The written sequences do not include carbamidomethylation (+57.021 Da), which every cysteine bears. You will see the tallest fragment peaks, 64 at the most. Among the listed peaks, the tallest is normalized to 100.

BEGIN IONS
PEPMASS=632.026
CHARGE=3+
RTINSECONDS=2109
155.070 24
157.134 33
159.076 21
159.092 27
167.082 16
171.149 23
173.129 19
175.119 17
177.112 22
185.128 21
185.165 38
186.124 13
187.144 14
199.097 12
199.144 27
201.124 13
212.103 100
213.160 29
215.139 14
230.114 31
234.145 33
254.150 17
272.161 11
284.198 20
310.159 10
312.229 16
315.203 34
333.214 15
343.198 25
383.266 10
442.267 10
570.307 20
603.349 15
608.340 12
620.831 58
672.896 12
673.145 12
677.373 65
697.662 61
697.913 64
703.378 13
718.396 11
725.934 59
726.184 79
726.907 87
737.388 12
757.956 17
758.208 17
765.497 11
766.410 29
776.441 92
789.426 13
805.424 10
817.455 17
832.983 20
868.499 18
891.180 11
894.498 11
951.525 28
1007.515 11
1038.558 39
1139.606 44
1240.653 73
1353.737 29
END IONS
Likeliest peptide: ASAIVVITTSGKSAFQVSK, probability 99%
Modifications: none
Molecular formula: C84H144N22O27
Backbone bonds with an ion: 14 of 18
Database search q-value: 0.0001
Ion assignments: 234.145 -> y2; 333.214 -> y3; 608.340 -> y5; 766.410 -> y7; 894.498 -> y8; 951.525 -> y9; 1038.558 -> y10; 1139.606 -> y11; 570.307 -> y11++; 1240.653 -> y12; 620.831 -> y12++; 1353.737 -> y13; 677.373 -> y13++; 726.907 -> y14++; 776.441 -> y15++; 832.983 -> y16++; 868.499 -> y17++; 159.076 -> b2; 230.114 -> b3; 343.198 -> b4; 442.267 -> b5; 315.203 -> y3-H2O; 718.396 -> y14-NH3++; 212.103 -> b3-H2O; 157.134 -> int(AI-CO); 171.149 -> int(VV-CO); 185.128 -> int(AI); 185.165 -> int(IV-CO); 186.124 -> int(GK); 187.144 -> int(IT-CO); 199.144 -> int(VV); 213.160 -> int(IV); 215.139 -> int(IT); 254.150 -> int(SAI-H2O); 272.161 -> int(SAI); 284.198 -> int(AIV); 312.229 -> int(IVV); 383.266 -> int(AIVV)

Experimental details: Species sampled: Drosophila melanogaster. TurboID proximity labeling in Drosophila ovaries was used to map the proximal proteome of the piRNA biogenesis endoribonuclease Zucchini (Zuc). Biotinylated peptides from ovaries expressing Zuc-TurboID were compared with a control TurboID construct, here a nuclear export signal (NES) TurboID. Experimental condition: material: ovary; genotype: transgenic Zucchini-TurboID; treatment: bait: Zucchini-TurboID; extract: streptavidin-enriched biotinylated peptides. The digestion used trypsin. MS2 spectra: HCD, acquired on Orbitrap Eclipse.